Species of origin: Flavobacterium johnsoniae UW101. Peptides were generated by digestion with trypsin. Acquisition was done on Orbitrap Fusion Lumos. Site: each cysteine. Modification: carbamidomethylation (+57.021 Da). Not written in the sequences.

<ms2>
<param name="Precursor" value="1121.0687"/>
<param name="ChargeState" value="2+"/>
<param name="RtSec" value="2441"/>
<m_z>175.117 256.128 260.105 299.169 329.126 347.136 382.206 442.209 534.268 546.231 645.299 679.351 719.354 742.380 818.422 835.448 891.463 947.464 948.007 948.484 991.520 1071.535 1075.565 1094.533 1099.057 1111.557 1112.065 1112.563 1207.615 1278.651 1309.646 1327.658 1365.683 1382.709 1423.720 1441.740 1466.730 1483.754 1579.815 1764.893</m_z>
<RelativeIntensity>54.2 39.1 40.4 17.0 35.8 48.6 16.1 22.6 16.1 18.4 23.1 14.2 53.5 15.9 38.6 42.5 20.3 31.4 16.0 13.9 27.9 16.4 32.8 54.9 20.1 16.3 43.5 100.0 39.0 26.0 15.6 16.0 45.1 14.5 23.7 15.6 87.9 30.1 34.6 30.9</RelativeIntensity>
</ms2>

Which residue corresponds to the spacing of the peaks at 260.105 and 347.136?
Observed difference: 87.031. Matching residue: serine (S). Residue mass: 87.032.

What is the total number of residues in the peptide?
Length: 20 residues.

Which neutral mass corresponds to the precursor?
2240.123 Da; that is (m/z − 1.00728) times 2.

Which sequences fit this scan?
VCSLGQITSALFEVGGQYRR (secure, 99%)

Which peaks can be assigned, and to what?
y1 = 175.117, b2 = 260.105, int LGQ = 299.169, b3-18 = 329.126, b3 = 347.136, b4-18 = 442.209, b6 = 645.299, y6-17 = 719.354, y13^2+ = 742.380, y7-17 = 818.422, y7 = 835.448, y16^2+ = 891.463, y8-17 = 947.464, y17^2+ = 948.007, y18^2+ = 991.520, y19^2+ = 1071.535, y9-17 = 1094.533, y9 = 1111.557, precursor-18^2+ = 1112.065, precursor-17^2+ = 1112.563, y10-17 = 1207.615, y11-17 = 1278.651, y12-17 = 1365.683, y12 = 1382.709, y13-17 = 1466.730, y13 = 1483.754, y14-17 = 1579.815, y16-17 = 1764.893

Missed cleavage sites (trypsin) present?
Cleavage did not occur after R19; the total is 1.

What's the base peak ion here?
Identity of m/z 1112.563: precursor-17^2+ - the whole peptide after loss of ammonia.

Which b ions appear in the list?
b2, b3 and b6.

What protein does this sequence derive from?
Fused isobutyryl-CoA mutase (icmF, A5FHG1), residues 1125 to 1144.